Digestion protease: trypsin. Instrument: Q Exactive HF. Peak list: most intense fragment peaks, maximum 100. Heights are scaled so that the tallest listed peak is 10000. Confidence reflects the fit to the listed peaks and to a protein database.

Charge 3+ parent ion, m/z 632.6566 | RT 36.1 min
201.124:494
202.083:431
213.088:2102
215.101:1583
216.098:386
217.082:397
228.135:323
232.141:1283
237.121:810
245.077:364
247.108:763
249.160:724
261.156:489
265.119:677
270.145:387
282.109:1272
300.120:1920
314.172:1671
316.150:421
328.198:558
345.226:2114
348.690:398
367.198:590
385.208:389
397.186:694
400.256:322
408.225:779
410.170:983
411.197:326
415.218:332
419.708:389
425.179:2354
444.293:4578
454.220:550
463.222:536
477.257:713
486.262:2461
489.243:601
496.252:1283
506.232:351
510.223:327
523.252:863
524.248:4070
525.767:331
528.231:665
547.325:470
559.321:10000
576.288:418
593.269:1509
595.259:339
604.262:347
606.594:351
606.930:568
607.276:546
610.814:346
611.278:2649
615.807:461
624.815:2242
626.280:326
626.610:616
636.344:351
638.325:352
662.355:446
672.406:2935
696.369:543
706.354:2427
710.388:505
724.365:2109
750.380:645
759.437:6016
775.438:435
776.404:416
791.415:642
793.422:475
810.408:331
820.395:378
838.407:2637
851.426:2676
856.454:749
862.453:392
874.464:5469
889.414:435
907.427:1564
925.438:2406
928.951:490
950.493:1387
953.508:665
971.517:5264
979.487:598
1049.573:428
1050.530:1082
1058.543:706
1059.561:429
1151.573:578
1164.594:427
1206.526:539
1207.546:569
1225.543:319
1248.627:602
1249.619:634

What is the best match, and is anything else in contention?
TGEHVSINSPDSIDVLGR (99%)

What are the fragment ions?
201.124 -> internal-SI | 202.083 -> internal-NS | 213.088 -> internal-PD | 215.101 -> internal-DV | 228.135 -> internal-IN | 232.141 -> y2 | 282.109 -> internal-SPD-H2O | 300.120 -> internal-SPD | 316.150 -> internal-DSI | 328.198 -> y3-NH3 | 345.226 -> y3 | 385.208 -> internal-DVLG | 397.186 -> a4 | 411.197 -> b8-NH3++ | 415.218 -> internal-SIDV | 419.708 -> b8++ | 425.179 -> b4 | 444.293 -> y4 | 454.220 -> b9-H2O++ | 463.222 -> b9++ | 477.257 -> y9-H2O++ | 486.262 -> y9++ | 496.252 -> a5 | 506.232 -> b5-H2O | 524.248 -> b5 | 528.231 -> internal-PDSID | 559.321 -> y5 | 593.269 -> b6-H2O | 604.262 -> b12-NH3++ | 611.278 -> b6 | 672.406 -> y6 | 696.369 -> a7 | 706.354 -> b7-H2O | 724.365 -> b7 | 759.437 -> y7 | 810.408 -> a8 | 820.395 -> b8-H2O | 838.407 -> b8 | 856.454 -> y8-H2O | 874.464 -> y8 | 907.427 -> b9-H2O | 925.438 -> b9 | 953.508 -> y9-H2O | 971.517 -> y9 | 1058.543 -> y10

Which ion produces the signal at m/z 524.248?
Peak m/z 524.248 -> b5: the first 5 residues (TGEHV), charge 1+.